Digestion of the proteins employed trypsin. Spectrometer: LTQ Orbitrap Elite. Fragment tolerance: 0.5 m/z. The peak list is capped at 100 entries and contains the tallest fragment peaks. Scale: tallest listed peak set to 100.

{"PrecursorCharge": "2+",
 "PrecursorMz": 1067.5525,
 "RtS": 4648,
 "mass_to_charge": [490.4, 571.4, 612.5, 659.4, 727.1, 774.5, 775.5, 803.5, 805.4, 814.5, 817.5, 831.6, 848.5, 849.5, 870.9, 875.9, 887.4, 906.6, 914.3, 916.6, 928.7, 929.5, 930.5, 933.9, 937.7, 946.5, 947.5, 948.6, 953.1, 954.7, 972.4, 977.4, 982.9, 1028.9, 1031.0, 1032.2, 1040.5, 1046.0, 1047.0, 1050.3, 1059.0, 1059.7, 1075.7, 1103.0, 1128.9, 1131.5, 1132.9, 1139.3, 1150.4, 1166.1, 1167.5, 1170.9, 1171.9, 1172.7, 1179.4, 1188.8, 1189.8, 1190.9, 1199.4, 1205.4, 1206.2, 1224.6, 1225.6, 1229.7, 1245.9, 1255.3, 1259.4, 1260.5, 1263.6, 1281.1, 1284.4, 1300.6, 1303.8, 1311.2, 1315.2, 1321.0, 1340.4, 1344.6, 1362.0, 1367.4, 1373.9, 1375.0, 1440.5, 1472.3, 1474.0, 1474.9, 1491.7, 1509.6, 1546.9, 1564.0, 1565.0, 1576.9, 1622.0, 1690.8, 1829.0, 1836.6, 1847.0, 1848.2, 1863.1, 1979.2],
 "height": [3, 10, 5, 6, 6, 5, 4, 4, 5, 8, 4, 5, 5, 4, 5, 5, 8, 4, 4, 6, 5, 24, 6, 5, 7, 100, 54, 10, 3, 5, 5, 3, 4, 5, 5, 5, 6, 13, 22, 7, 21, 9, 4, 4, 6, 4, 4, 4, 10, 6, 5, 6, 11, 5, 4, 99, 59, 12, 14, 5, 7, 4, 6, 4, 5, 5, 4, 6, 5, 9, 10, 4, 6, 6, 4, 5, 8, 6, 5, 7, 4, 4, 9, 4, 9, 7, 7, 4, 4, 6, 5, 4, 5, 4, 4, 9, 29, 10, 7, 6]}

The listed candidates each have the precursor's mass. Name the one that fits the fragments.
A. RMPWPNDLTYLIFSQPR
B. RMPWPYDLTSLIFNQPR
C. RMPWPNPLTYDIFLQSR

B (RMPWPYDLTSLIFNQPR). Totals of matched b and y ions: 5 for A, 14 for B and 5 for C.

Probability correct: 0.99
Peak assignments:
m/z 571.4: b4
m/z 774.5: y6
m/z 803.5: a6
m/z 814.5: b6-17
m/z 831.6: b6
m/z 887.4: y7
m/z 929.5: b7-17
m/z 930.5: b7-17+i
m/z 946.5: b7
m/z 947.5: b7+i
m/z 1059.7: b8
m/z 1075.7: y9
m/z 1170.9: y10-18
m/z 1188.8: y10
m/z 1189.8: y10+i
m/z 1229.7: b10-18
m/z 1303.8: y11
m/z 1474.0: b12
m/z 1474.9: b12+i
m/z 1546.9: y13-17
m/z 1564.0: y13
m/z 1565.0: y13+i
m/z 1829.0: y15-18
m/z 1847.0: y15
m/z 1848.2: y15+i
m/z 1863.1: b15